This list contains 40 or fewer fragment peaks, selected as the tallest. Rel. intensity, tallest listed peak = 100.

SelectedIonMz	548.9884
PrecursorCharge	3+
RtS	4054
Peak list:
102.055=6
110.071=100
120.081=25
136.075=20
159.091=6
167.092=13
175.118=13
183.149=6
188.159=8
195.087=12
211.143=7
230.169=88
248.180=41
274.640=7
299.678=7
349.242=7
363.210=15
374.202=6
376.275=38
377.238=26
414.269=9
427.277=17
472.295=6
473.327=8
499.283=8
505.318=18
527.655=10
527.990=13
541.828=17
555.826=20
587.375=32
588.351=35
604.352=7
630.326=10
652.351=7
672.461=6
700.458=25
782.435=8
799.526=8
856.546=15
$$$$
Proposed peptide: [+229.1629]-FPLLVGHM[+15.9949]EK[+229.1629], probability 99%
Mods: a TMT 6/10/11-plex tag on the N-terminus, oxidation on M8 and a TMT 6/10/11-plex tag on K10 | Chemical formula: C71[13C]8H127N15[15N]2O18S | Error: -2.5 ppm | Share of listed intensity explained: 69% | Backbone bonds with an ion: 8 of 9 | Organism: Mus musculus | Precursor neutral mass: 1643.943 Da | Order not fixed by the main ion series: P2-L3
Peak identities:
imm(H) 110.07
tag ion 230.17
y1 376.28
y3-CH4SO 588.35
b3 587.38
b1 377.24
b4 700.46
imm(F) 120.08
y2 505.32
b6 856.55
int(GH-CO) 167.09
parent-CH4SO(3+) 13C 527.99
int(GH) 195.09
parent-CH4SO(3+) 527.66
b5 799.53
y5-CH4SO 782.44
int(PL) 211.14
y3 652.35
a1 349.24
a4 672.46
imm(E) 102.06
int(PL-CO) 183.15

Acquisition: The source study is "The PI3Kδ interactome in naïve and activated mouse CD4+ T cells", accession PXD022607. This one is from Mus musculus. Sample details: material: CD4+ T cell blasts; extract: streptavidin affinity purification; mixed: p110δ-AviTag vs control pull-down, unstimulated vs TCR-stimulated. Peptides were produced with trypsin as the protease. Data were collected with HCD fragmentation on Q Exactive Plus.